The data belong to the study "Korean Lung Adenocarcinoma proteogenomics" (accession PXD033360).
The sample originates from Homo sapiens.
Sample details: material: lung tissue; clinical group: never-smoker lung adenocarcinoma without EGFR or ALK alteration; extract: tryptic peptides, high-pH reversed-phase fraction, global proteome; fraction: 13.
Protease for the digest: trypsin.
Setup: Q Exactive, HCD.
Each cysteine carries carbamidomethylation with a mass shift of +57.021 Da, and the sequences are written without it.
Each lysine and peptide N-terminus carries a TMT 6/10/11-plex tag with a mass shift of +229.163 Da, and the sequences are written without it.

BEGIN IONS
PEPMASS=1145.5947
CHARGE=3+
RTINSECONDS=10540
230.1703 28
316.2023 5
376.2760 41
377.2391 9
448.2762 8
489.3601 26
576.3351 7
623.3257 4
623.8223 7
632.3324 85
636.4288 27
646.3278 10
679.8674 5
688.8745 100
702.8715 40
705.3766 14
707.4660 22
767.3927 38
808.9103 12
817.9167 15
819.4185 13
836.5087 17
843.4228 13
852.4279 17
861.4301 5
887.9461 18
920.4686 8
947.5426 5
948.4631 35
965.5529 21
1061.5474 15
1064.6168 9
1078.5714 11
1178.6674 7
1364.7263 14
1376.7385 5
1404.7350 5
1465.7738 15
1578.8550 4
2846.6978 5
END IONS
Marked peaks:
376.28: y1
948.46: b6
230.17: cleaved tag
636.43: y3
489.36: y2
707.47: y4
965.55: y6
836.51: y5
1061.55: b7
1465.77: y11
705.38: b4
1364.73: y10
819.42: b5
377.24: b1
1064.62: y7
448.28: b2
920.47: a6
576.34: b3
1178.67: y8
1404.74: b10-CH4SO
947.54: y6-H2O
1578.86: y12
Top hit: FAQENELM[Oxidation]FLETSALTGENVEEAFLK - highly likely, 90%
Elemental formula: C148[13C]8H242N32[15N]2O50S; Theoretical neutral mass: 3433.7369 Da; Precursor mass error: +7.4 ppm; Explained intensity: 47%; Bond coverage: 18 of 25; Protein match: Ras-related protein Rab-4B (RAB4B, P61018); Location: 139-164; Species: Homo sapiens; Order not fixed by the main ion series: M8-A14, G17-E18